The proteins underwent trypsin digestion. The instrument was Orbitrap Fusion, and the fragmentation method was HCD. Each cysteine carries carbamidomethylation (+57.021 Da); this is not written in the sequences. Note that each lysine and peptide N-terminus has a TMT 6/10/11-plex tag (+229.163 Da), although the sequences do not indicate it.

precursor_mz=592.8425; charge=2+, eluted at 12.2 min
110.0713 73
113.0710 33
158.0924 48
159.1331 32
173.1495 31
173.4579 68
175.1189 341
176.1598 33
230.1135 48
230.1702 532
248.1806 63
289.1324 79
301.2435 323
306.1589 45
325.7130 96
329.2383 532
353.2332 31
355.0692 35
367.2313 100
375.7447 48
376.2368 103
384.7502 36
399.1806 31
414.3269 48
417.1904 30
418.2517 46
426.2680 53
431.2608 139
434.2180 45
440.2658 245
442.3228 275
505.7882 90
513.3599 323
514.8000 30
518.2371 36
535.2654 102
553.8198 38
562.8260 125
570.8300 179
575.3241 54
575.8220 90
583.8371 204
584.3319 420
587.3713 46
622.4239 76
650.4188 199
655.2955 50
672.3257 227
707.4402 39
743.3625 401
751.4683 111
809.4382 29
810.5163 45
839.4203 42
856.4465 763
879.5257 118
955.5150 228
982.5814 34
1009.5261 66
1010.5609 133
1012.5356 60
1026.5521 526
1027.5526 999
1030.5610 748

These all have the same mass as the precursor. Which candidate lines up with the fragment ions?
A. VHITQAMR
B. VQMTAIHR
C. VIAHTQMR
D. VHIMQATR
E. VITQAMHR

C, which is VIAHTQMR. Tally of matched b and y ions: 8 for A, 5 for B, 18 for C, 5 for D and 7 for E.

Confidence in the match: confident, 99%
Peaks accounted for: imm H 110.07 | y1-NH3+ 158.09 | y1+ 175.12 | internal-TQ 230.11 | tag ion 230.17 | y2-NH3+ 289.13 | a1+ 301.24 | y2+ 306.16 | b4++ 325.71 | b1+ 329.24 | b5-H2O++ 367.23 | b5++ 376.24 | a2+ 414.33 | y3-NH3+ 417.19 | b6-H2O++ 431.26 | y3+ 434.22 | b6++ 440.27 | b2+ 442.32 | b7++ 505.79 | b3+ 513.36 | y4-NH3+ 518.24 | y4+ 535.27 | precursor-H2O++ 583.84 | precursor-NH3++ 584.33 | a4+ 622.42 | b4+ 650.42 | y5-NH3+ 655.30 | y5+ 672.33 | y6+ 743.36 | b5+ 751.47 | y7-NH3+ 839.42 | y7+ 856.45 | b6+ 879.53 | b7+ 1010.56